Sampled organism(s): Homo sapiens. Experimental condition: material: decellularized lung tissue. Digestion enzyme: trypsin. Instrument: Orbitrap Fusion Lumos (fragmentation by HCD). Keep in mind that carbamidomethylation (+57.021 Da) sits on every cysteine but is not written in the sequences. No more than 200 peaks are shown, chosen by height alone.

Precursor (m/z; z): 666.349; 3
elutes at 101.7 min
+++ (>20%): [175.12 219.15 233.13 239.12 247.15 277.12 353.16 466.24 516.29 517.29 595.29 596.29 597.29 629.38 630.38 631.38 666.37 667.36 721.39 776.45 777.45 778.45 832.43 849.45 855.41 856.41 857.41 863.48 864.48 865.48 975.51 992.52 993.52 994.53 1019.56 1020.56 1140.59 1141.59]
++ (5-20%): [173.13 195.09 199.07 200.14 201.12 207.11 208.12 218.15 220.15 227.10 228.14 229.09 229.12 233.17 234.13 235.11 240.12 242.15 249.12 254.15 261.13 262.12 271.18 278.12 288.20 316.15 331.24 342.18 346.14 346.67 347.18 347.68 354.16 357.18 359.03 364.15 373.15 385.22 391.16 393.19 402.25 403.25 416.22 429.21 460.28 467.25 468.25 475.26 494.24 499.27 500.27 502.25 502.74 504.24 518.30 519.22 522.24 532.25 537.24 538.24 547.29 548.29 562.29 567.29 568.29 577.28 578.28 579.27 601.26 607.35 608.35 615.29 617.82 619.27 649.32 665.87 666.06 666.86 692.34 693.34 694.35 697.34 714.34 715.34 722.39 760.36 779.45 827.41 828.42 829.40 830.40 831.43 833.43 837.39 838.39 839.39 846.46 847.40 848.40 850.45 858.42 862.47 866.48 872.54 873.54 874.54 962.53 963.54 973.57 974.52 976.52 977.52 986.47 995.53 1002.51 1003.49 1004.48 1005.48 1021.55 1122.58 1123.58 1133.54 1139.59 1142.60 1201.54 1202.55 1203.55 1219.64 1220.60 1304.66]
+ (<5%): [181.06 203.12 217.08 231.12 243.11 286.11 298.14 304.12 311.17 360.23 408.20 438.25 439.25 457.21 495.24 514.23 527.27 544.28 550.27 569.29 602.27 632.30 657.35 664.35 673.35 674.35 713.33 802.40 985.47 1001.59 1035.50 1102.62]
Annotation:
218.15 → y2
331.24 → y3
460.28 → y4
607.35 → y5
721.39 → y6
849.45 → y7
962.53 → y8
1019.56 → y9
247.15 → b2
360.23 → b3
475.26 → b4
562.29 → b5
649.32 → b6
1035.50 → b10
200.14 → y2-H2O
201.12 → y2-NH3
831.43 → y7-H2O
832.43 → y7-NH3
416.22 → y7-H2O++
544.28 → b5-H2O
219.15 → a2
220.15 → a2 M+1
608.35 → y5 M+1
722.39 → y6 M+1
833.43 → y7-NH3 M+1
850.45 → y7 M+1
963.54 → y8 M+1
1020.56 → y9 M+1
1021.55 → y9 M+2
Ranking:
1) FVLDSSESIGLQNFEIAK | 0.99
Elemental formula: C90H141N21O30
Calculated monoisotopic mass: 1996.0153 Da
Backbone bonds with an ion: 13 of 17
Protein match: Collagen alpha-1(VI) chain (COL6A1, P12109)
Protein positions: 618-635
Protein's organism: Homo sapiens
Measured neutral mass: 1996.025 Da
Peptide ends: one end was not made by the enzyme
Residues the ladder does not order: F1-V2, E7-I9, A17-K18